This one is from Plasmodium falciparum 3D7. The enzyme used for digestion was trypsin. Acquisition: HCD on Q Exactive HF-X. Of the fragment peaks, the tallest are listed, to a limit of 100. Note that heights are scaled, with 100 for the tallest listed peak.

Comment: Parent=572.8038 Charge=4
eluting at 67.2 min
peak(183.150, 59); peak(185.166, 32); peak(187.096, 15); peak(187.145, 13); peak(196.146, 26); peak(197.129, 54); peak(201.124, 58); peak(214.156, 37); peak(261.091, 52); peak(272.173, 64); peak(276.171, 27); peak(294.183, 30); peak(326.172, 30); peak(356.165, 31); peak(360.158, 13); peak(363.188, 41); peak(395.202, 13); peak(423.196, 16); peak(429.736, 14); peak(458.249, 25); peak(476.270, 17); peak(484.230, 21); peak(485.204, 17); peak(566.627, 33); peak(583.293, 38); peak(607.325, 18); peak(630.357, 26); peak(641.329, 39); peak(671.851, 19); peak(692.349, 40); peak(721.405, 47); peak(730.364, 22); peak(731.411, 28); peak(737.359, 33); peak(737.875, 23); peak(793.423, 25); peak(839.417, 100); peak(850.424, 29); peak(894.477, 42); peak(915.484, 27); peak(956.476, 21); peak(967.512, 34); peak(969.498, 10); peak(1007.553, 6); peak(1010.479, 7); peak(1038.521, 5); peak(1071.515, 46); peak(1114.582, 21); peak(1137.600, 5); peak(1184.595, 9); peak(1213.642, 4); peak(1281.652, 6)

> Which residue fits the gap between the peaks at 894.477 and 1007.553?
The step is 113.076; leucine or isoleucine (L/I) has residue mass 113.084 and matches it.

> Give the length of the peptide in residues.
19 residues in total.

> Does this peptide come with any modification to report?
No, none.

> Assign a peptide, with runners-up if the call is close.
#1 FGAIKDVYLPIDYYTKEPR	high, 99%

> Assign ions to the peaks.
272.173 [y2] | 326.172 [int(PID)] | 630.357 [y5] | 641.329 [y10++] | 731.411 [b7] | 793.423 [y6] | 894.477 [b8] | 1007.553 [b9] | 1071.515 [y8] | 1184.595 [y9] | 1281.652 [y10]

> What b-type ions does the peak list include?
b7, b8 and b9.

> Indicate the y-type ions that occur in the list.
y2, y5, y6, y8, y9 and y10.

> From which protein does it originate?
Serine/arginine-rich splicing factor 12 (PF3D7_0503300, Q8I468), residues 35 to 53.

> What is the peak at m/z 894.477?
The ion b8 gives the peak at m/z 894.477; it corresponds to the first 8 residues (FGAIKDVY), charge 1+.